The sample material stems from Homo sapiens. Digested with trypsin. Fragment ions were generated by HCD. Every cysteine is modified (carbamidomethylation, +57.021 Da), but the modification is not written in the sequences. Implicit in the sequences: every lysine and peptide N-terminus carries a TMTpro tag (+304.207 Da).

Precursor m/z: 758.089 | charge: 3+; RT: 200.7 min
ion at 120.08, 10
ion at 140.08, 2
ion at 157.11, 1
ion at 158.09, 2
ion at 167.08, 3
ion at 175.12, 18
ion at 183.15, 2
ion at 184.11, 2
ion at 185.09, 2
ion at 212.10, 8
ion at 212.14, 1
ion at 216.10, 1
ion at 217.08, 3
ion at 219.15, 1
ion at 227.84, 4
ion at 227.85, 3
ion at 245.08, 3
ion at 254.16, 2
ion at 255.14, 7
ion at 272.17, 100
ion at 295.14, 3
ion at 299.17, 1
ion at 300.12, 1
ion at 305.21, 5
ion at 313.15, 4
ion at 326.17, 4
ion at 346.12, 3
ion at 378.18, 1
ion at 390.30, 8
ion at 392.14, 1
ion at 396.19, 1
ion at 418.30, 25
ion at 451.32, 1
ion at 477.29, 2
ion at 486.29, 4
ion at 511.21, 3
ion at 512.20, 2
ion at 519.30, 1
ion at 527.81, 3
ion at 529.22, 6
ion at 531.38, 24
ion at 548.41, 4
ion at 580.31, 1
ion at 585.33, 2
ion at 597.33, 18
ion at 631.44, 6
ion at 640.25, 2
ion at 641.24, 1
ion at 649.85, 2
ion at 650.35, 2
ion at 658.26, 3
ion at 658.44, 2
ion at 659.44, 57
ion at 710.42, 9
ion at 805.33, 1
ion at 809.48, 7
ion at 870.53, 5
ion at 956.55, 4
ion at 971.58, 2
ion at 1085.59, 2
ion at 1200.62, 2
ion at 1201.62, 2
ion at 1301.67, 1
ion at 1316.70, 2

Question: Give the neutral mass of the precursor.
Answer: That works out to 2271.245 Da: (m/z − 1.00728) × 3.

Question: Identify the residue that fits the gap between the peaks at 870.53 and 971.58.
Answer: The step is 101.05; threonine (T) has residue mass 101.05 and matches it.

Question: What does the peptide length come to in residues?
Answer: Number of residues: 17.

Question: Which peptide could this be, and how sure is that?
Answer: ILQPNTTDEFVIPLDPR
Posterior probability: 99%

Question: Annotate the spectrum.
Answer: 175.12 -> y1+ | 272.17 -> y2+ | 597.33 -> y5+ | 299.17 -> y5++ | 710.42 -> y6+ | 809.48 -> y7+ | 956.55 -> y8+ | 1085.59 -> y9+ | 1200.62 -> y10+ | 1301.67 -> y11+ | 418.30 -> b1+ | 531.38 -> b2+ | 659.44 -> b3+ | 870.53 -> b5+ | 971.58 -> b6+ | 1316.70 -> b9+ | 157.11 -> y1-H2O+ | 158.09 -> y1-NH3+ | 254.16 -> y2-H2O+ | 255.14 -> y2-NH3+ | 580.31 -> y5-NH3+ | 390.30 -> a1+ | 631.44 -> a3+ | 184.11 -> PN-CO internal | 212.10 -> PN internal | 216.10 -> NT internal | 217.08 -> TD internal | 245.08 -> DE internal | 295.14 -> PNT-H2O internal | 313.15 -> PNT internal | 326.17 -> PLD internal | 346.12 -> TDE internal | 392.14 -> DEF internal | 529.22 -> PNTTD internal | 658.26 -> PNTTDE internal | 120.08 -> immonium F | 305.21 -> cleaved tag | 1201.62 -> y10+ isotope

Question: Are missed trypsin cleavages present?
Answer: Missed cleavages: none.

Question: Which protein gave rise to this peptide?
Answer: Midasin (MDN1, Q9NU22), residues 2582 to 2598.

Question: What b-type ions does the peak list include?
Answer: b1, b2, b3, b5, b6 and b9.

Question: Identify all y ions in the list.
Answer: y1, y2, y5, y6, y7, y8, y9, y10 and y11.